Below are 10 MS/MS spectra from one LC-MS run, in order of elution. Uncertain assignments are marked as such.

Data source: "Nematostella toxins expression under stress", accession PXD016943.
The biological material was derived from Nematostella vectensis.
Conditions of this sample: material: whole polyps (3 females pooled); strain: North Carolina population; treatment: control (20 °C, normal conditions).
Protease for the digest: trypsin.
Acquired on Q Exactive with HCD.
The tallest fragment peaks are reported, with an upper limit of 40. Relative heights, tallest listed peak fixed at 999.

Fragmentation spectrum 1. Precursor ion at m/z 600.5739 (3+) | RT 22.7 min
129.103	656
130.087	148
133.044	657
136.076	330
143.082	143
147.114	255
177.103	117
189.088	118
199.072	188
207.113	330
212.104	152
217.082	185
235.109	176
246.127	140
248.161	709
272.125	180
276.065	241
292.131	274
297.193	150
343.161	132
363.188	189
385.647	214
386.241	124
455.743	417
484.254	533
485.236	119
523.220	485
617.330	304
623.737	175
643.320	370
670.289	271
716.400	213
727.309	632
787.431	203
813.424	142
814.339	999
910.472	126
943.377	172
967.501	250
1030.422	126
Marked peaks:
  147.114 y1
  248.161 y2
  363.188 y3
  523.220 y4
  670.289 y5
  727.309 y6
  814.339 y7
  943.377 y8
  1030.422 y9
  385.647 b6++
  129.103 y1-H2O
  130.087 y1-NH3
  212.104 b2-NH3
  292.131 int. SGF
  133.044 C(cam) immonium
Peptide: [+43.0058]-GKHEC[+57.0215]DSESGFC[+57.0215]DTK (70%)

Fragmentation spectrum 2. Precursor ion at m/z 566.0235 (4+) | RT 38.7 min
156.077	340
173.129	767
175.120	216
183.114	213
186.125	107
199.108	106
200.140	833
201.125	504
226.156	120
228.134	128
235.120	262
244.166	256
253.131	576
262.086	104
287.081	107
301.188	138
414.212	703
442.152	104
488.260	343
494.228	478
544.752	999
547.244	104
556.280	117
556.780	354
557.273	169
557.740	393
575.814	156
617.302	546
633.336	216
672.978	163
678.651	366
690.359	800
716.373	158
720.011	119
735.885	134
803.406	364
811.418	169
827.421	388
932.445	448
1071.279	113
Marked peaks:
  156.077 y1
  253.131 y2
  575.814 y9++
  811.418 y14++
  678.651 y17+++
  228.134 b2
  235.120 y2-H2O
  200.140 a2
Peptide: NIC[+57.0215]DHAADVDC[+57.0215]DRKPLKPH (90%)
Chemical formula: C93H149N31O31S2
Monoisotopic mass: 2260.0477 Da
Precursor mass error: +7.6 ppm

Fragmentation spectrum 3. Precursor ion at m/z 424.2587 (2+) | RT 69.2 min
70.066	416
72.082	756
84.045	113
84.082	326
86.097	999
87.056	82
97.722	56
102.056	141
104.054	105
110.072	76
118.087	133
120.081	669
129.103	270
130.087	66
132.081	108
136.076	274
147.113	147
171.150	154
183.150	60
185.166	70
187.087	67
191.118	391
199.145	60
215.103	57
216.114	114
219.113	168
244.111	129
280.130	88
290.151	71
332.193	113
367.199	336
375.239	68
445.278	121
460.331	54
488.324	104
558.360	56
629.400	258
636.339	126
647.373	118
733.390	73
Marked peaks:
  147.113 y1
  332.193 y3
  445.278 y4
  558.360 y5
  629.400 y6
  219.113 b2
  290.151 b3
  129.103 y1-H2O
  130.087 y1-NH3
  191.118 a2
  84.045 Q-NH3 immonium
  84.082 K-NH3 immonium
  86.097 L/I immonium
  120.081 F immonium
Peptide: AFALIGQK (99%)
Chemical formula: C40H66N10O10
Monoisotopic mass: 846.4963 Da
Precursor mass error: +7.7 ppm

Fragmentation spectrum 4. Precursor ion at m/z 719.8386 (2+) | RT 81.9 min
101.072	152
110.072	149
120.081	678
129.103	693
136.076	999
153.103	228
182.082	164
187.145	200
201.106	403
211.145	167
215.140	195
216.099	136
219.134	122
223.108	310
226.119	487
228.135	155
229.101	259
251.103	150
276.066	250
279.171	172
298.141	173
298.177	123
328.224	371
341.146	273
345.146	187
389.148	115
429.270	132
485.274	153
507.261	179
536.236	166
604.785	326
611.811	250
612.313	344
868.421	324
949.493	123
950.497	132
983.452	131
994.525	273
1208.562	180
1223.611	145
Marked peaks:
  182.082 y1
  345.146 y2
  216.099 b2
  507.261 b4
  101.072 Q immonium
  120.081 F immonium
  136.076 Y immonium
Peptide: NTKYPQFGASYY (50%)

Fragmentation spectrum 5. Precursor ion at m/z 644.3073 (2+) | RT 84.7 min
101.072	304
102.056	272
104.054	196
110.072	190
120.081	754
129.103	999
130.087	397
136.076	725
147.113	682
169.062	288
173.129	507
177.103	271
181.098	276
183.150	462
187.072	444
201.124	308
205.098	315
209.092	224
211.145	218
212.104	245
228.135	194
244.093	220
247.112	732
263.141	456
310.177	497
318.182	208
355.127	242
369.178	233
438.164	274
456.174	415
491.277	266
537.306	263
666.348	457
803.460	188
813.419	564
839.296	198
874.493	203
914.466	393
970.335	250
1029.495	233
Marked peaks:
  147.113 y1
  310.177 y2
  537.306 y4
  666.348 y5
  813.419 y6
  914.466 y7
  1029.495 y8
  187.072 b2
  129.103 y1-H2O
  130.087 y1-NH3
  169.062 b2-H2O
  355.127 b4-H2O
  456.174 b5-H2O
  102.056 a1
  228.135 int. NL
  244.093 int. EN
  120.081 F immonium
  136.076 Y immonium
Peptide: EGADTFENLYK with an M+1 precursor (99%)
Chemical formula: C57H83N13O21
Monoisotopic mass: 1285.5826 Da

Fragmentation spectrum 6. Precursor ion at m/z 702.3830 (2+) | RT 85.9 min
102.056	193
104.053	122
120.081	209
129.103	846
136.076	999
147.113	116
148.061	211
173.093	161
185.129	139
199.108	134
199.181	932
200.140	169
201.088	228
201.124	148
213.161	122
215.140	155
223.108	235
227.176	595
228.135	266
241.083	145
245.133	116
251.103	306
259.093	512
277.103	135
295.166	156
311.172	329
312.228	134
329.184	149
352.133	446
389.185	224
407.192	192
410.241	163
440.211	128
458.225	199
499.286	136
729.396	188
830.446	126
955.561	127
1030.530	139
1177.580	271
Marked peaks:
  148.061 y1
  277.103 y2
  1177.580 y11
  227.176 b2
  955.561 b9
  259.093 y2-H2O
  199.181 a2
  102.056 E immonium
  120.081 F immonium
Peptide: ILAGDKPFITAEE (70%)

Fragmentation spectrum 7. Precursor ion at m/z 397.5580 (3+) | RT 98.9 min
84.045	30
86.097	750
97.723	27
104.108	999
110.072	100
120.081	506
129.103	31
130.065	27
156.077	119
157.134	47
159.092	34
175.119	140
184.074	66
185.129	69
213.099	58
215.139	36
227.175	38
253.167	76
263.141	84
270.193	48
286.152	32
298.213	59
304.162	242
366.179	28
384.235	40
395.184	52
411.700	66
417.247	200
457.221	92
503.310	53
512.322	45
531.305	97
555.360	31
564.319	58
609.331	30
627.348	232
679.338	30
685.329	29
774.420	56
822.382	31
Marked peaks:
  175.119 y1
  304.162 y2
  417.247 y3
  564.319 y4
  679.338 y5
  270.193 b2
  512.322 b4
  627.348 b5
  774.420 b6
  286.152 y2-H2O
  253.167 b2-NH3
  609.331 b5-H2O
  84.045 E-H2O immonium
  86.097 L/I immonium
  120.081 F immonium
Peptide: LRIEDFLER (99%)
Chemical formula: C53H87N15O16
Monoisotopic mass: 1189.6455 Da
Precursor mass error: +5.6 ppm

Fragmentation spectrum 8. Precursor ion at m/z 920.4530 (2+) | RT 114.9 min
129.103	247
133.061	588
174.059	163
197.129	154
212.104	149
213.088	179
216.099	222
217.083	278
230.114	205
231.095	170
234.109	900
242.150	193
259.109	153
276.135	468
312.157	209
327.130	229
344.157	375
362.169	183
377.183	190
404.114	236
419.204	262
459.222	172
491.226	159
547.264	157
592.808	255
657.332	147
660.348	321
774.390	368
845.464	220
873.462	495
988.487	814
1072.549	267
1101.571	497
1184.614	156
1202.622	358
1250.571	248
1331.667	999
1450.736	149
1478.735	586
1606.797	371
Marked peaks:
  1250.571 y11
  129.103 y1-H2O
  459.222 b4-H2O
Peptide: FDLTIANDNVEEAFNK (60%)

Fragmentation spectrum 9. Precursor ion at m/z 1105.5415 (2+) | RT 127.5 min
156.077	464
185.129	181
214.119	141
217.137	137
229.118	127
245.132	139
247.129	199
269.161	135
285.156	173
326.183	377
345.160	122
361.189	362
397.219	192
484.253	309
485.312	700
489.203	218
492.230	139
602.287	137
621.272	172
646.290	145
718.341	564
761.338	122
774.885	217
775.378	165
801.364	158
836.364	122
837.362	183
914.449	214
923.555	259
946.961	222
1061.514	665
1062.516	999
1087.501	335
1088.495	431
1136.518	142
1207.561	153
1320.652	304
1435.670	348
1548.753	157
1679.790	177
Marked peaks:
  247.129 y2
  185.129 b2
  1136.518 b10
  1207.561 b11
  1320.652 b12
  1435.670 b13
  718.341 b13++
  1548.753 b14
  774.885 b14++
  1679.790 b15
  946.961 b17++
  229.118 y2-H2O
  285.156 int. NVA
  345.160 int. MNV
Peptide: LATYGETRDEAIDLMNVALD (90%)
Chemical formula: C94H152N24O35S
Monoisotopic mass: 2209.0573 Da
Precursor mass error: +5.1 ppm

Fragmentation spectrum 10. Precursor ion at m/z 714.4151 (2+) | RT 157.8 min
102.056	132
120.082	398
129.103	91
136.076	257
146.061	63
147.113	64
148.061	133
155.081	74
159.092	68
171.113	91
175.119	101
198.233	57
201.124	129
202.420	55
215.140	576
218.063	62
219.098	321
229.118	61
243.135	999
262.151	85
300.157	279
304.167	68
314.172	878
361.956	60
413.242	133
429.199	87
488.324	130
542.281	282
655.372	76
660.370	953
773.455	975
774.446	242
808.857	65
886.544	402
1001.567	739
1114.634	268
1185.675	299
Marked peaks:
  175.119 y1
  262.151 y2
  488.324 y4
  660.370 y6
  773.455 y7
  886.544 y8
  1001.567 y9
  1114.634 y10
  1185.675 y11
  243.135 b2
  314.172 b3
  542.281 b5
  655.372 b6
  215.140 a2
  171.113 int. LG
  201.124 int. LS
  229.118 int. LD
  300.157 int. ALD
  413.242 int. ALDI
  429.199 int. EALD
  102.056 E immonium
Peptide: LEALDILGDLLSR (99%)
Chemical formula: C63H110N16O21
Monoisotopic mass: 1426.8031 Da
Precursor mass error: +8.8 ppm